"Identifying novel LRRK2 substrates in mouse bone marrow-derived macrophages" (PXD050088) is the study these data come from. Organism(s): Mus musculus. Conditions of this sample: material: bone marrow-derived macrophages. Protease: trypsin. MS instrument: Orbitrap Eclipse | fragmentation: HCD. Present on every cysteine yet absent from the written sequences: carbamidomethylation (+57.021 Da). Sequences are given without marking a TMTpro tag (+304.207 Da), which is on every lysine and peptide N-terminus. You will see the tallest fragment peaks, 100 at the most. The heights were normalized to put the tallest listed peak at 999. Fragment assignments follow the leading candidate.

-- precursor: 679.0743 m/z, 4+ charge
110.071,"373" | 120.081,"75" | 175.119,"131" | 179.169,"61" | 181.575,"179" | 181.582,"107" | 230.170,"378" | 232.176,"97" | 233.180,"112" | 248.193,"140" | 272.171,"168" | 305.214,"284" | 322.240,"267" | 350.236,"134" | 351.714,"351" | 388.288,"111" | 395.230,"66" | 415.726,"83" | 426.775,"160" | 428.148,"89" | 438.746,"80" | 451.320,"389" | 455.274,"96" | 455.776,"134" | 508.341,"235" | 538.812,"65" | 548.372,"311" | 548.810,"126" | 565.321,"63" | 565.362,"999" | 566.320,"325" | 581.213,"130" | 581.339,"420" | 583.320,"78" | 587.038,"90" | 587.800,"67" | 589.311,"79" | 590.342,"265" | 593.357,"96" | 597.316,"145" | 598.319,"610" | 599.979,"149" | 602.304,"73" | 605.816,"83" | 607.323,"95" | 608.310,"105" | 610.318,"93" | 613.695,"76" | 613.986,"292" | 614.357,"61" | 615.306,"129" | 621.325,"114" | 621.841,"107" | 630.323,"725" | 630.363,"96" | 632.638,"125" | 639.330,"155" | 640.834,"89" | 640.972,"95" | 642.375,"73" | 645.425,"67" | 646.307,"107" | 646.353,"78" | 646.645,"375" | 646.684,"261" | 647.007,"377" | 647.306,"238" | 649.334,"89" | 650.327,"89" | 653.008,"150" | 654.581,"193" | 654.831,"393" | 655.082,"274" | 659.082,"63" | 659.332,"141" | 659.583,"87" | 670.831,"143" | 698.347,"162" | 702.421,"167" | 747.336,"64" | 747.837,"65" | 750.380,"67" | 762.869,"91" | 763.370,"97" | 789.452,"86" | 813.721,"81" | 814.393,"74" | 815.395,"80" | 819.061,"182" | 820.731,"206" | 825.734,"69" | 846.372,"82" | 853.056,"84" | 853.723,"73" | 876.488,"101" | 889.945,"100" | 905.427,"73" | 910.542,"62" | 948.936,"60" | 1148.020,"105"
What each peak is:
| m/z | ion |
|---|---|
| 451.32 | y1 +K |
| 508.34 | y2 +G |
| 565.36 | y3 +G |
| 702.42 | y4 +H |
| 351.71 | y4++ |
| 789.45 | y5 +S |
| 395.23 | y5++ |
| 876.49 | y6 +S |
| 438.75 | y6++ |
| 426.78 | b2++ +KD |
| 548.81 | b4++ +ED |
| 747.34 | b7++ +S[+79.9663]DD |
| 602.30 | y9-NH3++ |
| 583.32 | b5-H3PO4++ |
| 640.83 | b6-H3PO4++ |
| 698.35 | b7-H3PO4++ |
| 762.87 | b8-H3PO4++ |
| 846.37 | b9-H2O++ |
| 654.58 | precursor-H3PO4++++ |
| 110.07 | imm(H) |
| 305.21 | tag ion |
| 654.83 | precursor-H3PO4++++ 13C |
| 655.08 | precursor-H3PO4++++ 13C2 |
| 747.84 | b7++ 13C |
| 763.37 | b8-H3PO4++ 13C |
Rank 1: KDEDS[+79.9663]DDESQSSHGGK
P(correct): 0.99
Mods: phosphorylation on S5 | Chemical formula: C89[13C]21H177N24[15N]6O46P | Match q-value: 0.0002 | Protein match: E3 UFM1-protein ligase 1 (Ufl1, Q8CCJ3) | Residues: 454-469 | Residues whose order the peaks leave open: K1-D2, E3-D4, S5-D7, E8-Q10